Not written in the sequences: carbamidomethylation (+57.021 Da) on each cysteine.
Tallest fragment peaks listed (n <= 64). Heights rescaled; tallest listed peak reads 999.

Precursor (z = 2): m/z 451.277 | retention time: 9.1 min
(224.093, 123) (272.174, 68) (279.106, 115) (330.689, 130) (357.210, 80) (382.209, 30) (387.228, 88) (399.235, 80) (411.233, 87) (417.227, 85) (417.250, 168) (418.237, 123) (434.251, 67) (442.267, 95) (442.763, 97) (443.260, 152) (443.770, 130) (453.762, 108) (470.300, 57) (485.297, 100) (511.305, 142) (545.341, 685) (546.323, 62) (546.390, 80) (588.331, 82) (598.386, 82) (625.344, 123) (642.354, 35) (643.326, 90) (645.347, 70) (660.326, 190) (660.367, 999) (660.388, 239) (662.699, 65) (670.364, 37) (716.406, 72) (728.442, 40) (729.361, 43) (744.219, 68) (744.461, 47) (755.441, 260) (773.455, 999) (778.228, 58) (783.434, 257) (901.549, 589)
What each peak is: 417.25 [y3], 545.34 [y4], 660.37 [y5], 330.69 [y5^2], 773.46 [y6], 387.23 [y6^2], 357.21 [b3], 598.39 [b5], 399.24 [y3-H2O], 642.35 [y5-H2O], 755.44 [y6-H2O], 442.27 [prec-H2O^2], 442.76 [prec-NH3^2], 901.55 [prec], 470.30 [int(LDKI)]
First choice: KLDKIER
Match confidence: probable, 95%
Mods: none
Explained intensity: 60%
Bond coverage: 5 of 6
Organism: Caulobacter vibrioides
Residues the ladder does not order: E6-R7

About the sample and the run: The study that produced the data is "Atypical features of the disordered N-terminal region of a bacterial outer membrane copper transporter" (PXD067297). Organism: Caulobacter vibrioides NA1000. Experimental condition: strain: NA1000; medium: PYE. The protein sample was treated with trypsin for digestion. The experiment used timsTOF Pro as its mass spectrometer.